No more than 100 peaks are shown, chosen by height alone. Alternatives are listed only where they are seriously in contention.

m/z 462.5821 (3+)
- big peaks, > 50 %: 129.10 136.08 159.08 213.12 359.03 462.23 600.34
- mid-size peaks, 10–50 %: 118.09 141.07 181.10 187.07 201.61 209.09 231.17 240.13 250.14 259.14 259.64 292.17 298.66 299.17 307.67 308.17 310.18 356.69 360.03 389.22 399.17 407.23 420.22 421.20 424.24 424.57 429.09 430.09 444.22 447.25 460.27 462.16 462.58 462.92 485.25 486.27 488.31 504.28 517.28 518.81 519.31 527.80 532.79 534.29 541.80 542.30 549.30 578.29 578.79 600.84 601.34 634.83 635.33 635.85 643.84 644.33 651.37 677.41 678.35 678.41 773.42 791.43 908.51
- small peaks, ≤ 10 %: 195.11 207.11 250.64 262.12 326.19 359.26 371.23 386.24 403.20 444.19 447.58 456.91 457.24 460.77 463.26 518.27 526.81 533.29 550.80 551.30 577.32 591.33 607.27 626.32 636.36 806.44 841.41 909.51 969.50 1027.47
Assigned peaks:
y1 +V	118.09
y2 +L	231.17
y3 +K	359.26
y4 +E	488.31
y5 +Y	651.37
y5^2	326.19
y7 +EK	908.51
y8^2 +K	518.81
y9^2 +Y	600.34
y10^2 +A	635.85
y10^3	424.24
b2 +DA	187.07
b5 +YKE	607.27
b8 +KYE	1027.47
b9^2 +K	578.29
b10^2 +L	634.83
y9-H2O^2	591.33
a2	159.08
prec-NH3^3	456.91
prec^3	462.58
internal-EKL	371.23
internal-KEK	386.24
internal-YEKL	534.29
internal-YKEK	549.30
Imm-Y	136.08
y10^3 13C	424.57
prec-NH3^3 13C	457.24
prec^3 13C	462.92
y8^2 13C	519.31
b9^2 13C	578.79
y9^2 13C	600.84
y9^2 13C2	601.34
b10^2 13C	635.33
y7 13C	909.51
Top hit: DAYKEKYEKLV
Posterior probability: 99%
Mods: none; Formula: C64H100N14O20; Monoisotopic mass: 1384.7238 Da; Error: +0.5 ppm; Matched intensity: 38%; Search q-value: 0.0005; Source protein: Transcription factor Maf (MAF, O75444); Organism: Homo sapiens; Measured neutral mass: 1384.724 Da

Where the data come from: Sampled organism(s): Homo sapiens. Sample conditions: extract: HLA-I bound peptides (immunoprecipitation). Take into account that no protease digestion was applied to these peptides. Run on Orbitrap Fusion Lumos, fragmented with HCD.